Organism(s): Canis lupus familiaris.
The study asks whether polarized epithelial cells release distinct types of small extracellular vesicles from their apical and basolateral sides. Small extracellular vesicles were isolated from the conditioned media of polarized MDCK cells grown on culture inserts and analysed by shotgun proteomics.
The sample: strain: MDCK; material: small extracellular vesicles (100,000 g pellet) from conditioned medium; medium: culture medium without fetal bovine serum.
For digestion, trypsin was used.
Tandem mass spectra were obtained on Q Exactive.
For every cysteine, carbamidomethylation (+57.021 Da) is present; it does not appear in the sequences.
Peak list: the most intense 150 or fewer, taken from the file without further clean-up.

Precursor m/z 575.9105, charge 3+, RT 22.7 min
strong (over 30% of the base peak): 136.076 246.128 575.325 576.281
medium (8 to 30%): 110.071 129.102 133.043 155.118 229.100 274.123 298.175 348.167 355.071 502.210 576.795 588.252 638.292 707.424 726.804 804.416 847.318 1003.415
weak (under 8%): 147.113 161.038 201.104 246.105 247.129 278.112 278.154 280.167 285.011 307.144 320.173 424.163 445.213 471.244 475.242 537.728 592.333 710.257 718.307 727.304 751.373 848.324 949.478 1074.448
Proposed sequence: CIYNTAGVHCDQCK (prob. 99%)
Mods: only the fixed ones; Monoisotopic mass: 1724.7069 Da; Precursor error: +1.6 ppm; Intensity explained: 52%; Backbone bonds with an ion: 8 of 13; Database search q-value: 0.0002
Matched peaks: y(1)+ 147.113 | y(2)+ 307.144 | y(5)+ 710.257 | y(6)+ 847.318 | y(6)++ 424.163 | y(8)+ 1003.415 | y(8)++ 502.210 | y(9)+ 1074.448 | y(9)++ 537.728 | y(10)++ 588.252 | y(12)++ 726.804 | b(2)+ 274.123 | y(1)-H2O+ 129.102 | a(1)+ 133.043 | a(2)+ 246.128 | internal YN 278.112 | imm H 110.071 | imm Y 136.076 | a(2)+ isotope 247.129 | y(12)++ isotope 727.304 | y(6)+ isotope 848.324